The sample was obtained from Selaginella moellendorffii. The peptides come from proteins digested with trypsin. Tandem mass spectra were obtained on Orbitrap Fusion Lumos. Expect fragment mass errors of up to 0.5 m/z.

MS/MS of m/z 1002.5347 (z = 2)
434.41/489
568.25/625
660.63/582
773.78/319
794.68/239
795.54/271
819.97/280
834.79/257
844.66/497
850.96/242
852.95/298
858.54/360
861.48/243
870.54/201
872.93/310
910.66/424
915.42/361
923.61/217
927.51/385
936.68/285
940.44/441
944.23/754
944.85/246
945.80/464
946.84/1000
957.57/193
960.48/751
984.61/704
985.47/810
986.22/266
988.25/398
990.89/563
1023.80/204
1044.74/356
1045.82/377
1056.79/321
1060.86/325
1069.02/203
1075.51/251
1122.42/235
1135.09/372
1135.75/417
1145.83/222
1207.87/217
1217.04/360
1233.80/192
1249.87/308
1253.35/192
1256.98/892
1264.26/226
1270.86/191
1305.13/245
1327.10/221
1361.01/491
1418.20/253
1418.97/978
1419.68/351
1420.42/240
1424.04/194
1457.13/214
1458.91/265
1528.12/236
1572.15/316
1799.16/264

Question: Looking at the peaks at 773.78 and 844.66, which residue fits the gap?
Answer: Subtraction gives 70.88, which matches the residue mass of alanine (A) (71.04).

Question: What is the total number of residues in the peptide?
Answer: A total of 21 residues.

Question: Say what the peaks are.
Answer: b_11+ = 960.48, y_6+ = 660.63, y_8+ = 844.66, y_14+ = 1361.01, y_4+ = 434.41, y_9+ = 945.80, y_12+ = 1217.04, y_10+ = 1044.74, y_7+ = 773.78, y_19-NH3+ = 1799.16, y_15+ = 1418.20, y_17++ = 794.68, b_15-H2O+ = 1327.10

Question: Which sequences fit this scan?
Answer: STDLGIGGSTAVTAILIDGSR [firm]

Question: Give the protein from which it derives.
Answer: protein-serine/threonine phosphatase (SELMODRAFT_270517, D8R3C6), residues 107 to 127 (not unique: other genes encoding it, 1).

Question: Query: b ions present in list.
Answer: b11.